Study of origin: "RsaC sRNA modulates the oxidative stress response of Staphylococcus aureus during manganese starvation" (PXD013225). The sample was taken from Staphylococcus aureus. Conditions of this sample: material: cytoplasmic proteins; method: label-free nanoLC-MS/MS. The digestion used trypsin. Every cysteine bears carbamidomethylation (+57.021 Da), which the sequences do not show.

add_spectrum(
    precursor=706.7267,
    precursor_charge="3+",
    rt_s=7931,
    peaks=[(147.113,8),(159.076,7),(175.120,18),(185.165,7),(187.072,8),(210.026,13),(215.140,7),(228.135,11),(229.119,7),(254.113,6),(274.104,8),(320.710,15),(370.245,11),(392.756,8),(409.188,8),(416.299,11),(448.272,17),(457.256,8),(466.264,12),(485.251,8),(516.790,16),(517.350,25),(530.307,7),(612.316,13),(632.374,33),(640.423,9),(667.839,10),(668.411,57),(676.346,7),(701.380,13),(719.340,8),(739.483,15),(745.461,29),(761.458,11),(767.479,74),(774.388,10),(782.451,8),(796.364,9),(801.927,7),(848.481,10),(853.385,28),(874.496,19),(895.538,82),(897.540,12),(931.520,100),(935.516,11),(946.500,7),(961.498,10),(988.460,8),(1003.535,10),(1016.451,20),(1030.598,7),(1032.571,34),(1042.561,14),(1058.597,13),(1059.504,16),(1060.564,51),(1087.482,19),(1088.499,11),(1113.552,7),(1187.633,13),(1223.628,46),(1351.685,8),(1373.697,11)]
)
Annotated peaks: 159.076 [int EG-CO], 175.120 [y1+], 187.072 [int EG], 215.140 [int TL], 228.135 [int VQ], 229.119 [int LD], 416.299 [y3+], 448.272 [b8++], 457.256 [y8-H2O++], 466.264 [y8++], 517.350 [y4+], 612.316 [y10++], 632.374 [y5+], 667.839 [y11-NH3++], 668.411 [b6+], 676.346 [y11++], 739.483 [a7+], 745.461 [y6+], 767.479 [b7+], 801.927 [y14-H2O++], 874.496 [y7+], 895.538 [b8+], 931.520 [y8+], 946.500 [y16++], 1042.561 [y9-H2O+], 1058.597 [b9+], 1060.564 [y9+], 1187.633 [b10+], 1223.628 [y10+], 1351.685 [y11+], 1373.697 [b12+]
First choice: IIRDGIVQYEGELDTLKR
Assignment confidence: near certain, 99%
Elemental formula: C93H156N26O30 | Precursor mass error: +4.8 ppm | Share of listed intensity explained: 66% | Backbone bonds with an ion: 12 of 17 | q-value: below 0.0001 | Source protein: Translation initiation factor IF-2 (infB, P65133) | Location: 648-665 | Organism: Staphylococcus aureus | Observed mass: 2117.158 Da | Residues the ladder does not order: R3-I6, L16-K17